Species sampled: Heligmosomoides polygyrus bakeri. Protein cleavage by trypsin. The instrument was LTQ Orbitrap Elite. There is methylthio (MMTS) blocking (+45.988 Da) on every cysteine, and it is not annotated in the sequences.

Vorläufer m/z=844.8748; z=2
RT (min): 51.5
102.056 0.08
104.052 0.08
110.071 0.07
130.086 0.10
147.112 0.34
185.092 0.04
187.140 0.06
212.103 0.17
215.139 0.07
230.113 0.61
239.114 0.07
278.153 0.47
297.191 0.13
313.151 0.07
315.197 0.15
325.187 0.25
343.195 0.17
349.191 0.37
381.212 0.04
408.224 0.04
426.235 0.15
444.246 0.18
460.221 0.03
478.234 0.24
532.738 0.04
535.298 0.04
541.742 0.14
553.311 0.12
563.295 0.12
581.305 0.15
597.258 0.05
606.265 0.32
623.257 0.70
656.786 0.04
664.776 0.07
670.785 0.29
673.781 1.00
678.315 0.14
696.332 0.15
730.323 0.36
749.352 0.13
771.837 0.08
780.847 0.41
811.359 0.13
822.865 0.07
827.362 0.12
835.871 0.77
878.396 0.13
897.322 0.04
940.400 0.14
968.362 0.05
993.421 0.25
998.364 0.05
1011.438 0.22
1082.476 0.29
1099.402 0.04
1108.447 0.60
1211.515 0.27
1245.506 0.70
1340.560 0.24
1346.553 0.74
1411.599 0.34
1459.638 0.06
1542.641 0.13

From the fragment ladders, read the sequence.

The uncharged mass of the precursor at m/z 844.8748 (2+) is 1687.735 Da.

Start at 19.018 (water plus a proton) and follow the y series from the C-terminus:
y1 147.112: +128.094 = K
y2 278.153: +131.041 = M
y3 349.191: +71.038 = A
y4 478.234: +129.043 = E
y6 678.315: +200.081 = a gap that fits A + E (order open)
y7 749.352: +71.037 = A
y8 878.396: +129.044 = E
y9 993.421: +115.025 = D
y10 1108.447: +115.026 = D
y11 1245.506: +137.059 = H
y12 1346.553: +101.047 = T
y13 1459.638: +113.085 = L/I
Going from the last y ion to the whole peptide (MH+): 229.10 = a gap that fits Q + T (order open)

b ions: N-terminus first, starting mass one proton (1.007):
b? 230.113: +229.106 = a gap that fits Q + T (order open)
b? 343.195: +113.082 = L/I
b? 444.246: +101.051 = T
b? 581.305: +137.059 = H
b? 696.332: +115.027 = D
b? 811.359: +115.027 = D
b? 940.400: +129.041 = E
b? 1011.438: +71.038 = A
b? 1082.476: +71.038 = A
b? 1211.515: +129.039 = E
b? 1340.560: +129.045 = E
b? 1411.599: +71.039 = A
b? 1542.641: +131.042 = M
Remaining mass between the last b ion and MH+ - H2O: 128.09 = K

Together the steps give [229.106 Da]LTHDDEAAEEAMK, with each open stretch written as its mass. L is written for L/I.

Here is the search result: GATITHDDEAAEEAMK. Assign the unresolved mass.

The gap of 229.106 is GAT, calculated 229.106.
Calculated mass 1687.736 Da; observed 1687.735 Da.

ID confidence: very strong, 99%
Peak annotations:
y12^2 673.781
parent-H2O^2 835.871
y12 1346.553
y11 1245.506
y11^2 623.257
b3 230.113
y10 1108.447
y2 278.153
y14^2 780.847
y3 349.191
y13^2 730.323
b14 1411.599
y1 147.112
b12^2 606.265
b11 1082.476
b13^2 670.785
b12 1211.515
b4-H2O 325.187
y9 993.421
b13 1340.560
y4 478.234
b10 1011.438
b5 444.246
b3-H2O 212.103
b4 343.195
b6 581.305
b7 696.332
b5-H2O 426.235
b9 940.400
y6 678.315
b11^2 541.742
b8 811.359
y7 749.352
y8 878.396
b15 1542.641
b6-H2O 563.295
a6 553.311
y1-NH3 130.086
imm M 104.052
imm E 102.056
internal-TH 239.114
y12-H2O^2 664.776
internal-TI 215.139
imm H 110.071
y13 1459.638
b12-H2O^2 597.258
b11-H2O^2 532.738
y4-H2O 460.221